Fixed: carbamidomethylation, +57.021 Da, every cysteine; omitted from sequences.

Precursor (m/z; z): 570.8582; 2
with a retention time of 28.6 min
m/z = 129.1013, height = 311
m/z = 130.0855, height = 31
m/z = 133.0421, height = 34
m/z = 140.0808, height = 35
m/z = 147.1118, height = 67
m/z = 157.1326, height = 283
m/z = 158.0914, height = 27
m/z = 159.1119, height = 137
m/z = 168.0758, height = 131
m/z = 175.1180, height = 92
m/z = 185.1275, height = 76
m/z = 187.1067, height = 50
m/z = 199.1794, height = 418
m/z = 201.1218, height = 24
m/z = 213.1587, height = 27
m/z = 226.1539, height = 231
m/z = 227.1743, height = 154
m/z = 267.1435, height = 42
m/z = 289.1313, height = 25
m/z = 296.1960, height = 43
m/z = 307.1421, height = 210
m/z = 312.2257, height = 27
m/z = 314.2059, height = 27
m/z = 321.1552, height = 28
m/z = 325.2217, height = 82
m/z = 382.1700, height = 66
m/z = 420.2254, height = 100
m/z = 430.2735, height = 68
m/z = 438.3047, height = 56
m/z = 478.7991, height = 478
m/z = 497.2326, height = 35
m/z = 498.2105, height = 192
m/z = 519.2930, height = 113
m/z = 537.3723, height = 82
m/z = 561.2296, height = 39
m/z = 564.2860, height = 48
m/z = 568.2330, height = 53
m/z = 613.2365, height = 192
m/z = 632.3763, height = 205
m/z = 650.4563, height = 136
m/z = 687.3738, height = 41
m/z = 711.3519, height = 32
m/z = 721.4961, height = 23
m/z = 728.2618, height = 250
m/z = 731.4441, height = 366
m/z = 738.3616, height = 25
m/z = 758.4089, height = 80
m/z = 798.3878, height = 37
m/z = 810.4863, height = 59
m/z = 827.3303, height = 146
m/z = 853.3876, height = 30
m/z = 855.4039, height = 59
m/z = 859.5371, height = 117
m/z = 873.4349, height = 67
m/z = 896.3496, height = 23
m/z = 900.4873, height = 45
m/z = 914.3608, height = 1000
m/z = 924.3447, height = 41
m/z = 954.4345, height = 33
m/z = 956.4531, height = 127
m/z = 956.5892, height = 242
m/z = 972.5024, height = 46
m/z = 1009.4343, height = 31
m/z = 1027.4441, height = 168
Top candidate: AIPKVIVICK
Certainty: very strong, 99%
Modified residues: only the fixed ones; Molecular formula: C53H97N13O12S; Theoretical neutral mass: 1139.7100 Da; Precursor error: -7.2 ppm; Intensity explained: 41%; Cleavages seen: 8 of 9; Protein match: Thioredoxin family protein (Fjoh_0571, A5FMG8); Location: 130-139; Order not fixed by the main ion series: A1-I2
Interpreted peaks: y8^2 = 478.7991, y6 = 731.4441, y1-H2O = 129.1013, a2 = 157.1326, y8 = 956.5892, y2 = 307.1421, y5 = 632.3763, PKVIVI internal = 650.4563, y7 = 859.5371, y4 = 519.2930, y3 = 420.2254, PKVIV internal = 537.3723, PKV internal = 325.2217, b2 = 185.1275, y7^2 = 430.2735, y1 = 147.1118, IPKV internal = 438.3047, C(cam) immonium = 133.0421, y1-NH3 = 130.0855, VIV internal = 312.2257, y2-H2O = 289.1313, b7 = 721.4961
Another precursor seems to contribute: SVTGSFGQGFR (2+), giving y1 = 175.1180, b2 = 187.1067, y5 = 564.2860, y6 = 711.3519, y7 = 798.3878, y8 = 855.4039, y9 = 956.4531

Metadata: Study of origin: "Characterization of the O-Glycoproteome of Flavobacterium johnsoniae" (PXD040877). Sampled organism(s): Flavobacterium johnsoniae UW101. Conditions of this sample: strain: UW101; material: soluble fraction; extract: SDS-PAGE gel bands, trypsin digest. The protease used was trypsin. The spectra were recorded on Orbitrap Fusion Lumos.